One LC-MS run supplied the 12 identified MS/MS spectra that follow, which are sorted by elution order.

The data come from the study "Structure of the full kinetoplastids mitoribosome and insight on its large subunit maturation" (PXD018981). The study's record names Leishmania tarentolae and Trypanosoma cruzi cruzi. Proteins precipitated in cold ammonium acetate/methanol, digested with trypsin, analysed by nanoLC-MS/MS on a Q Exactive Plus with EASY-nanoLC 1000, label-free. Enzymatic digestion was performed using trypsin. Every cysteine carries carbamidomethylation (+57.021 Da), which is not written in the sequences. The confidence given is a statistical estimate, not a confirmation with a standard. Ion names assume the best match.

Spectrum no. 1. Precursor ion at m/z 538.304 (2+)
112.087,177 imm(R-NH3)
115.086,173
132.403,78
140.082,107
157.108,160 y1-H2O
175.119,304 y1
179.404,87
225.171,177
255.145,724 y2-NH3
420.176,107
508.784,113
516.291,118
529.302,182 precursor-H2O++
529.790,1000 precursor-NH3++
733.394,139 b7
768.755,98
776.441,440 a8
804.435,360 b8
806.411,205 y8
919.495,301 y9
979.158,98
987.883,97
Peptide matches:
1) RLTSFGAAPR | very high, 99%

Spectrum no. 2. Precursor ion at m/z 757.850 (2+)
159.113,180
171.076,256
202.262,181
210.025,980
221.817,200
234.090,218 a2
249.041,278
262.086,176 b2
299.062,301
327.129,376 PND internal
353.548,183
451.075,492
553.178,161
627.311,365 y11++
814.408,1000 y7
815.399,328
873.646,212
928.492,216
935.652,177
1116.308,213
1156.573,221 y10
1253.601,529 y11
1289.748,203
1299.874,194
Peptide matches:
1) CTPNDLPVEQGER | high, 90%

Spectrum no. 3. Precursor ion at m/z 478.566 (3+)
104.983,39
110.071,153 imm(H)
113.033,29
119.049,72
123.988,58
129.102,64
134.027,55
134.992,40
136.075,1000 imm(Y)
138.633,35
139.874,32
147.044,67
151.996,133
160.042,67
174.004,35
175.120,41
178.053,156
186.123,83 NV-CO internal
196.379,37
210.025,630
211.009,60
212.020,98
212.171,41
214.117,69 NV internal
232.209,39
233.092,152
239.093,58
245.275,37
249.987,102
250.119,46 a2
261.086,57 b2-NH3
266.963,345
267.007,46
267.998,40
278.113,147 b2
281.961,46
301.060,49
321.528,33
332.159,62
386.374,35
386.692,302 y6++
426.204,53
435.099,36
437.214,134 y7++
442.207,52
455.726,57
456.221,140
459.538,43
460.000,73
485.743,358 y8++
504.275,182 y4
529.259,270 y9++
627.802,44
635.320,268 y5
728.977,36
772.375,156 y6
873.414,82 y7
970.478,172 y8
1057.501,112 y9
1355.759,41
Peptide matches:
1) YNVSPTHMSLRE | very high, 99%

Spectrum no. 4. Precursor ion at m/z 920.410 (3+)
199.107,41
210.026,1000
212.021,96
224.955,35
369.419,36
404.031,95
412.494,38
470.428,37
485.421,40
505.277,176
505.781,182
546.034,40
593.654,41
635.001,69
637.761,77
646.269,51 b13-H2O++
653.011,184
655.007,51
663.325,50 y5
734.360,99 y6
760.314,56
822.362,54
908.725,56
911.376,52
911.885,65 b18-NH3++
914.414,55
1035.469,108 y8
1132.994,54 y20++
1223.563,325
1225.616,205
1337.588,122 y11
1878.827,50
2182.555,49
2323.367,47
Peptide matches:
1) QASHAEGEHTSSSLNSTDWATQMQR | high, 90%

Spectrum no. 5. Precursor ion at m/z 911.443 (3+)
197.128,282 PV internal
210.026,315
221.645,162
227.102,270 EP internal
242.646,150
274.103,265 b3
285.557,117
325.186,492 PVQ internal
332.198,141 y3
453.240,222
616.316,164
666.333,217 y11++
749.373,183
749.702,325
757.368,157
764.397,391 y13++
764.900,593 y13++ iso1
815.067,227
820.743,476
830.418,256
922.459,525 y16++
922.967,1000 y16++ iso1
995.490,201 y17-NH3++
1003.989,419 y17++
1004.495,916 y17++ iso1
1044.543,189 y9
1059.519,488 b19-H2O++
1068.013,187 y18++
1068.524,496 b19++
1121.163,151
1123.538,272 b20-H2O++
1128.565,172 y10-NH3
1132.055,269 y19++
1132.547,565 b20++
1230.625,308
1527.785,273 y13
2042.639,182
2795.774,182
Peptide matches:
1) SGEPVQQYGQMPVWTGPHRQHANK | high, 90%

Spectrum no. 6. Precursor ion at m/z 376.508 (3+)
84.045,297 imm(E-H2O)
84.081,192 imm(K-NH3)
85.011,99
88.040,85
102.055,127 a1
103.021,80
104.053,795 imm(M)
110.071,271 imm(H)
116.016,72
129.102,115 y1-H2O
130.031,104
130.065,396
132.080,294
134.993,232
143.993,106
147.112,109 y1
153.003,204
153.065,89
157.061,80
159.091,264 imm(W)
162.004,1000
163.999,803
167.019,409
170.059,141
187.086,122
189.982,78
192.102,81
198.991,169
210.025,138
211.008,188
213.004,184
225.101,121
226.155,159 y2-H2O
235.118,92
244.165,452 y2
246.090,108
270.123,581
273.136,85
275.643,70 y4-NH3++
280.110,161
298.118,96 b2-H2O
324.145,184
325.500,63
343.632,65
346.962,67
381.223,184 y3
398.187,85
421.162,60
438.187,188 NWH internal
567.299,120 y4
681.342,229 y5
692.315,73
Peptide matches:
1) EWMNWHPK | very high, 99%

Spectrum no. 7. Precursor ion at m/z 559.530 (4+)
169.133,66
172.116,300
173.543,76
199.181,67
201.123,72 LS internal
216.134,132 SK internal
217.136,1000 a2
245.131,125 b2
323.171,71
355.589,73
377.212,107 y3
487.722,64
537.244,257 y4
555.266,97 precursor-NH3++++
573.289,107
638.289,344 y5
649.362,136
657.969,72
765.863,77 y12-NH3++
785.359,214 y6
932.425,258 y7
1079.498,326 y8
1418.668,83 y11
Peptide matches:
1) MILSKDEPNKFFFTCTTR | high, 90%

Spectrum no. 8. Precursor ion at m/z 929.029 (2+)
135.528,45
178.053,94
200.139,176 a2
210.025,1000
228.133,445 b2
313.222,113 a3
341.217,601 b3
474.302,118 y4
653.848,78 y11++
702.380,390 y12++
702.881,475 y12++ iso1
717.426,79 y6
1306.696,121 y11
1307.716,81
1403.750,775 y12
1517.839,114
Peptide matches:
1) NLLLPPTYLDKDSIVR | high, 90%

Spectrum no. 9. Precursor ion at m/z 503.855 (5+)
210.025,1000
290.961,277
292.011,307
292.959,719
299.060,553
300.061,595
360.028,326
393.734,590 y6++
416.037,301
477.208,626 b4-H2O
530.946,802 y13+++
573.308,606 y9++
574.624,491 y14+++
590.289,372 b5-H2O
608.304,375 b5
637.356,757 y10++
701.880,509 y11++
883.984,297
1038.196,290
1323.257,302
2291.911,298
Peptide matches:
1) EIHDLWMSTEKMLDLENRVR | high, 90%

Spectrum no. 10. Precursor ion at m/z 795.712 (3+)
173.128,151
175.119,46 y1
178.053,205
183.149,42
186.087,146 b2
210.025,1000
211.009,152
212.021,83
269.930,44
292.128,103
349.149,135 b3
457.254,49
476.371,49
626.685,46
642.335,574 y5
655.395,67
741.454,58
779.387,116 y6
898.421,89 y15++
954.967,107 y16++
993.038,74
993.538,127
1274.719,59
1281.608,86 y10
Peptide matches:
1) NAYQITEQGVEELMHPPSWR | high, 90%

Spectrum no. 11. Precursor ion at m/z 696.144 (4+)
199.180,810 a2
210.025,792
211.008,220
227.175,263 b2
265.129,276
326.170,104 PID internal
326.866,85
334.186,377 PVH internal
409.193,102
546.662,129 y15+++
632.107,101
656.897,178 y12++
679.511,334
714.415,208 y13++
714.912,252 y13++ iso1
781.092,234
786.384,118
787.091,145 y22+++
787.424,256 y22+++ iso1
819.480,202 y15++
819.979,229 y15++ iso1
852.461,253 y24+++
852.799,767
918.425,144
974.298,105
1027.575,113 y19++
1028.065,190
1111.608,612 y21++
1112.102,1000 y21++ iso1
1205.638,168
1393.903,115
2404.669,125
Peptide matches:
1) ILPVHPAAEDTPIDAGVTQLLREVVK | high, 90%

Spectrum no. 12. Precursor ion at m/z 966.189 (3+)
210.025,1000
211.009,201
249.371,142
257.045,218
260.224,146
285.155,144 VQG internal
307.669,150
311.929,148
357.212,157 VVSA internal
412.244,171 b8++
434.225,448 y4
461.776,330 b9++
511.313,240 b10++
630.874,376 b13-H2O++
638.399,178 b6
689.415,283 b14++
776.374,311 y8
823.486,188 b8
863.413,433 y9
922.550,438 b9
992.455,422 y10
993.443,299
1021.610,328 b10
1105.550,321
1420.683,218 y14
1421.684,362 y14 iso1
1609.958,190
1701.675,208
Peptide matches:
1) RLATPVQGVVVSAVVSDLLESGADVSEAK | high, 90%